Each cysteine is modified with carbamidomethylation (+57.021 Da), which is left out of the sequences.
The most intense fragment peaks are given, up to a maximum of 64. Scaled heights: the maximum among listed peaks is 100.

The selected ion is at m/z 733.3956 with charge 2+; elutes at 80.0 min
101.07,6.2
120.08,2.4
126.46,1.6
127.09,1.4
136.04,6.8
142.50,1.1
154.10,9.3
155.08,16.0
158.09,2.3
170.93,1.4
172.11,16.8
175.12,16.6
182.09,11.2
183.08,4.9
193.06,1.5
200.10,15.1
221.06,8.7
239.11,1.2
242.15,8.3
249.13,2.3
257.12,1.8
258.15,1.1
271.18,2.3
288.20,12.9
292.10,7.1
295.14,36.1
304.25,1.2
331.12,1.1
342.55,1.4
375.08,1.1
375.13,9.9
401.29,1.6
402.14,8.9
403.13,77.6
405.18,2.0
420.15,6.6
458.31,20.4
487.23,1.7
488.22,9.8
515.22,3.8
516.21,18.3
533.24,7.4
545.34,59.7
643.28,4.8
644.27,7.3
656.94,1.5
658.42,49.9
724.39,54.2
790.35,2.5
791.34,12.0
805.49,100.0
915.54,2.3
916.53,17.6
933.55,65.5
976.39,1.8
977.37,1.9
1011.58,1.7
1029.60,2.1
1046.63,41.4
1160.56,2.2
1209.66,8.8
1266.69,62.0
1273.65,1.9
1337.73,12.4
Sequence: QAGM[Dioxidation]LQFLSGILR [high, 90%]
Calculated monoisotopic mass: 1464.7759 Da | Precursor mass error: +0.5 ppm | Intensity explained: 87% | Source protein: Coatomer subunit gamma (SMACR_05435, A0A8S8ZPL8) | Measured neutral mass: 1464.777 Da
Fragment assignments: 805.49 y7, 403.13 b4-NH3, 933.55 y8, 1266.69 y11, 545.34 y5, 724.39 precursor-H2O^2, 658.42 y6, 1046.63 y9, 458.31 y4, 516.21 b5-NH3, 916.53 y8-NH3, 172.11 a2, 175.12 y1, 200.10 b2, 288.20 y2, 1337.73 y12, 791.34 b7-NH3, 182.09 b2-H2O, 402.14 b4-H2O, 1209.66 y10, 221.06 internal GM[Dioxidation], 242.15 internal LQ, 533.24 b5, 644.27 b6-NH3, 292.10 internal AGM[Dioxidation], 420.15 b4, 101.07 a1, 183.08 b2-NH3, 643.28 b6-H2O, 515.22 b5-H2O, 790.35 b7-H2O, 120.08 imm F, 915.54 y8-H2O, 271.18 y2-NH3, 158.09 y1-NH3, 1029.60 y9-NH3, 405.18 internal M[Dioxidation]LQ, 1273.65 b12-H2O, 257.12 b3, 401.29 y3, 193.06 internal GM[Dioxidation]-CO, 239.11 b3-H2O, 258.15 internal LSG

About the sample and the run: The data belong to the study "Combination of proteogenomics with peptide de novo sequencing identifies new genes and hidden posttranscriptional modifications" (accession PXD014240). Sampled organism(s): Sordaria macrospora. Conditions of this sample: strain: R19027 (wild type); genotype: wild type; genome: PRJNA391581; material: mycelium; time: 7 days; medium: BMM liquid medium; method: trypsin digestion, pH 8. Protease used: trypsin.